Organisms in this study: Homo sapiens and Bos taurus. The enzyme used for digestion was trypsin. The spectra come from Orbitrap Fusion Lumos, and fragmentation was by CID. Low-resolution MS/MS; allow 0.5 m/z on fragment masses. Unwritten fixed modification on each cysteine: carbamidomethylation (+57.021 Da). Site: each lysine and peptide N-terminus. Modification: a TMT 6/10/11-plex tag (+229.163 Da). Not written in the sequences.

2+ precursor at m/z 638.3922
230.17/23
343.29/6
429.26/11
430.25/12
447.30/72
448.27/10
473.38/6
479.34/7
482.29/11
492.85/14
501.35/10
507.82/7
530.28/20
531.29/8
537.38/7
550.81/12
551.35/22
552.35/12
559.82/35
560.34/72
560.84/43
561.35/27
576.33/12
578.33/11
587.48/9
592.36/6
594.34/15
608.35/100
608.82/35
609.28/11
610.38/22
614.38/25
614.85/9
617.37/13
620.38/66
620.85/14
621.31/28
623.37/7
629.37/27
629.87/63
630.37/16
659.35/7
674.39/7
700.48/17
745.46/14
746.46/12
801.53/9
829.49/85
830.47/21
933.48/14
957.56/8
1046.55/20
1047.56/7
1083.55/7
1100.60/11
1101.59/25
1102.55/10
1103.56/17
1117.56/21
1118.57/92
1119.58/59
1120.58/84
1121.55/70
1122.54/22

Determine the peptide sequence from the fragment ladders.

The precursor's neutral mass is 1274.770 Da, given m/z 638.3922 and charge 2+.

y series, C-terminal residue first, counted from water plus a proton (19.018):
y ion 447.30: +428.28 = a mass that would fit A + K(+229.16)
y ion 576.33: +129.03 = E
y ion 933.48: +357.15 = K(+229.16)
Subtract the last y ion from the whole peptide (MH+): 342.30 = L/I with the terminal +229.16

The b series is read from the N-terminus and starts from a proton (1.007):
b1 343.29: +342.28 = L/I with the terminal +229.16
b2 700.48: +357.19 = K(+229.16)
b3 829.49: +129.01 = E
b4 957.56: +128.07 = Q
b6 1101.59: +144.03 = a mass that would fit G + S
(MH+ - H2O) less the final b ion: 156.18 = R

Together the steps give LKEQ[144.03]R, with each open stretch written as its mass. Mass does not tell L from I, so L stands for either.

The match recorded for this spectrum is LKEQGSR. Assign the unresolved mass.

GS accounts for the 144.03 gap (calc. 144.053).
Peptide mass: 1274.771 Da (calculated).

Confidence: 0.99
What each peak is:
b1	343.29
y4-H2O	429.26
y4-NH3	430.25
y4	447.30
y4 13C	448.27
b4²⁺	479.34
b5²⁺	507.82
y5	576.33
precursor-H2O²⁺	629.37
b2	700.48
a3	801.53
b3	829.49
b3 13C	830.47
y6	933.48
b4	957.56
b6-H2O	1083.55
b6	1101.59
b6 13C	1102.55